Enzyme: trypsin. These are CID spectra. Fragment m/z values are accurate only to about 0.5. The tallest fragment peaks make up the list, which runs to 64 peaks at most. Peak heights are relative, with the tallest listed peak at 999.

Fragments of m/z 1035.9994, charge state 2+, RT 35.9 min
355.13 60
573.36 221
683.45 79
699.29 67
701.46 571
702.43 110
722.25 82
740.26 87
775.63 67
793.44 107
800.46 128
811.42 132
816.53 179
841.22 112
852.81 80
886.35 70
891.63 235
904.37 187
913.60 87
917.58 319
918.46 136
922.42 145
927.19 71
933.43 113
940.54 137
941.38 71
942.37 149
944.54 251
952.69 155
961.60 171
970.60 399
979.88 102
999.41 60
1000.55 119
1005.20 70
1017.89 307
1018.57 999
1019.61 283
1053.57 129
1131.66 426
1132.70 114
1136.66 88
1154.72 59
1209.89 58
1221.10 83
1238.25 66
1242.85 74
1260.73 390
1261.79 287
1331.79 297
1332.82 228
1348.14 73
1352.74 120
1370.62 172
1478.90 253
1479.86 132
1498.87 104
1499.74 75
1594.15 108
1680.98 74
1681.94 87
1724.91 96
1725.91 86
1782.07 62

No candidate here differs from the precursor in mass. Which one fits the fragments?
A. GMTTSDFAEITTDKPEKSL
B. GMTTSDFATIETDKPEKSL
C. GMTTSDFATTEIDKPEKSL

GMTTSDFAEITTDKPEKSL, listed as A. Matched b and y ions stand at 25 for A, 21 for B and 19 for C.

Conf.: confident, 99%
Fragment assignments: 573.36 = y5, 683.45 = y6-H2O, 701.46 = y6, 702.43 = y6 iso1, 722.25 = b7-H2O, 740.26 = b7 or y13 2+, 793.44 = b8-H2O, 811.42 = b8, 816.53 = y7, 841.22 = y15 2+, 891.63 = y16 2+, 917.58 = y8, 918.46 = y8 iso1, 922.42 = b9-H2O, 927.19 = b17 2+, 940.54 = b9, 941.38 = b9 iso1, 942.37 = y17 2+, 970.60 = b18 2+, 1000.55 = y9-H2O, 1018.57 = y9, 1019.61 = y9 iso1, 1053.57 = b10, 1131.66 = y10, 1132.70 = y10 iso1, 1154.72 = b11, 1242.85 = y11-H2O, 1260.73 = y11, 1261.79 = y11 iso1, 1331.79 = y12, 1332.82 = y12 iso1, 1370.62 = b13, 1478.90 = y13, 1479.86 = y13 iso1, 1498.87 = b14, 1499.74 = b14 iso1, 1680.98 = y15, 1681.94 = y15 iso1, 1724.91 = b16, 1725.91 = b16 iso1, 1782.07 = y16